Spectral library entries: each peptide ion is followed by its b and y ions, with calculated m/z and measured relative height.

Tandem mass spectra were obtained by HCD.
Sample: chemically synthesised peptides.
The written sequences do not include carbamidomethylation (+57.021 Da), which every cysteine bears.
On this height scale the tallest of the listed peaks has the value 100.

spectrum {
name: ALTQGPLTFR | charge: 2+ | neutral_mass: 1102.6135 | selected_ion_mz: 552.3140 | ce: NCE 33
|Peak m/z|INTENSITY [%]|assignment|
|:---|:---|:---|
|175.119|6|y(1)|
|185.128|26|b(2)|
|286.176|7|b(3)|
|317.190|4|y(5) 2+|
|322.187|8|y(2)|
|409.730|2|y(7) 2+|
|423.235|10|y(3)|
|460.253|3|y(8) 2+|
|471.256|2|b(5)|
|536.319|3|y(4)|
|633.372|34|y(5)|
|690.393|100|y(6)|
|818.452|28|y(7)|
|919.500|42|y(8)|
}

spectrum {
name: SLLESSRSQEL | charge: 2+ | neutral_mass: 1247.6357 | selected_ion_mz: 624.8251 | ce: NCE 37
|Peak m/z|INTENSITY [%]|assignment|
|:---|:---|:---|
|132.102|18|y(1)|
|201.123|76|b(2)|
|314.207|11|b(3)|
|443.250|4|b(4)|
|632.336|10|y(5)|
|719.368|21|y(6)|
|773.415|4|b(7)|
|806.400|90|y(7)|
|860.447|12|b(8)|
|935.443|100|y(8)|
|988.506|6|b(9)|
|1048.527|64|y(9)|
|1117.548|7|b(10)|
}

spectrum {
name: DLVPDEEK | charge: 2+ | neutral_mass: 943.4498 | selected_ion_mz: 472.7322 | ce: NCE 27
|Peak m/z|INTENSITY [%]|assignment|
|:---|:---|:---|
|147.113|1|y(1)|
|229.118|61|b(2)|
|276.155|3|y(2)|
|309.142|7|y(5) 2+|
|328.187|7|b(3)|
|358.677|5|y(6) 2+|
|405.198|4|y(3)|
|520.225|3|y(4)|
|617.278|100|y(5)|
|716.346|26|y(6)|
}

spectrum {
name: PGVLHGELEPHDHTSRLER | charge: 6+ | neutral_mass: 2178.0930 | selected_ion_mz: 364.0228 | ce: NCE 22
|Peak m/z|INTENSITY [%]|assignment|
|:---|:---|:---|
|155.081|15|b(2)|
|175.119|8|y(1)|
|252.650|14|b(5) 2+|
|254.150|14|b(3)|
|254.480|6|y(6) 3+|
|304.162|9|y(2)|
|330.693|17|y(5) 2+|
|345.682|50|b(7) 2+|
|367.234|9|b(4)|
|381.217|28|y(6) 2+|
|384.195|53|y(9) 3+|
|402.224|38|b(8) 2+|
|416.546|100|y(10) 3+|
|449.746|11|y(7) 2+|
|466.745|23|b(9) 2+|
|504.293|11|b(5)|
|507.260|24|y(8) 2+|
|575.789|8|y(9) 2+|
|624.316|13|y(10) 2+|
|690.357|12|b(7)|
}

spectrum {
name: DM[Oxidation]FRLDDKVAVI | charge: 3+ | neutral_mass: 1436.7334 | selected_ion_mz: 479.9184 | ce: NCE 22
|Peak m/z|INTENSITY [%]|assignment|
|:---|:---|:---|
|132.102|89|y(1)|
|231.170|9|y(2)|
|263.070|26|b(2)|
|283.623|8|b(4) 2+|
|302.207|1|y(3)|
|322.703|1|y(6) 2+|
|340.165|3|b(5) 2+|
|380.216|1|y(7) 2+|
|397.679|7|b(6) 2+|
|401.276|1|y(4)|
|410.138|2|b(3)|
|436.758|1|y(8) 2+|
|455.192|2|b(7) 2+|
|514.809|10|y(9) 2+|
|519.240|4|b(8) 2+|
|529.371|2|y(5)|
|566.239|6|b(4)|
|568.774|15|b(9) 2+|
|588.343|100|y(10) 2+|
|604.292|54|b(10) 2+|
|644.398|5|y(6)|
|653.827|90|b(11) 2+|
|661.860|4|y(11) 2+|
|679.323|3|b(5)|
|759.425|3|y(7)|
|794.350|3|b(6)|
|872.509|1|y(8)|
|909.377|5|b(7)|
|1037.472|1|b(8)|
|1136.541|1|b(9)|
}

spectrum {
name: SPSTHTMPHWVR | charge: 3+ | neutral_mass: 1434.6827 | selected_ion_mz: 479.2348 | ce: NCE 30
|Peak m/z|INTENSITY [%]|assignment|
|:---|:---|:---|
|175.119|41|y(1)|
|185.092|35|b(2)|
|274.187|8|y(2)|
|299.166|15|y(4) 2+|
|347.693|46|y(5) 2+|
|460.267|59|y(3)|
|532.266|58|y(8) 2+|
|582.790|23|y(9) 2+|
|597.326|54|y(4)|
|626.306|73|y(10) 2+|
|631.293|11|b(11) 2+|
|694.378|100|y(5)|
|825.419|26|y(6)|
|926.466|34|y(7)|
}

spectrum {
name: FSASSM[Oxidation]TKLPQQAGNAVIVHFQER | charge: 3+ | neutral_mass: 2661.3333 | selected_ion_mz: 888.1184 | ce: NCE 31
|Peak m/z|INTENSITY [%]|assignment|
|:---|:---|:---|
|175.119|20|y(1)|
|235.108|19|b(2)|
|304.162|5|y(2)|
|306.145|4|b(3)|
|358.677|28|y(5) 2+|
|393.177|7|b(4)|
|408.212|13|y(6) 2+|
|432.220|12|y(3)|
|464.754|15|y(7) 2+|
|514.288|15|y(8) 2+|
|549.806|6|y(9) 2+|
|579.289|47|y(4)|
|606.828|6|y(10) 2+|
|627.244|3|b(6)|
|635.339|8|y(11) 2+|
|661.824|8|b(12) 2+|
|670.857|8|y(12) 2+|
|697.343|4|b(13) 2+|
|716.347|77|y(5)|
|782.875|5|b(15) 2+|
|815.416|67|y(6)|
|818.393|33|b(16) 2+|
|847.442|60|y(15) 2+|
|856.387|17|b(8)|
|867.928|6|b(17) 2+|
|903.984|14|y(16) 2+|
|924.470|6|b(18) 2+|
|928.500|100|y(7)|
|968.032|9|y(17) 2+|
|969.471|45|b(9)|
|1018.555|9|y(18) 2+|
|1027.568|47|y(8)|
|1042.533|5|b(20) 2+|
|1098.605|24|y(9)|
|1135.589|6|y(20) 2+|
|1179.105|9|y(21) 2+|
|1212.648|13|y(10)|
|1214.624|6|y(22) 2+|
|1269.670|37|y(11)|
|1340.707|19|y(12)|
|1468.766|8|y(13)|
|1693.877|8|y(15)|
}

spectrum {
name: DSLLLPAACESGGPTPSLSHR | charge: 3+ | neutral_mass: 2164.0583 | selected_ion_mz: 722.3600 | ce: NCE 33
|Peak m/z|INTENSITY [%]|assignment|
|:---|:---|:---|
|175.119|23|y(1)|
|203.066|7|b(2)|
|312.178|7|y(2)|
|316.150|48|b(3)|
|348.693|4|y(6) 2+|
|399.210|11|y(3)|
|399.217|11|y(7) 2+|
|429.234|31|b(4)|
|512.294|3|y(4)|
|542.318|3|b(5)|
|599.326|3|y(5)|
|692.817|6|y(13) 2+|
|696.379|37|y(6)|
|728.336|13|y(14) 2+|
|763.854|6|y(15) 2+|
|797.426|2|y(7)|
|812.381|100|y(16) 2+|
|868.923|23|y(17) 2+|
|894.479|41|y(8)|
|925.465|5|y(18) 2+|
|951.501|12|y(9)|
|1095.554|23|y(11)|
|1224.597|7|y(12)|
|1384.627|5|y(13)|
|1455.665|3|y(14)|
}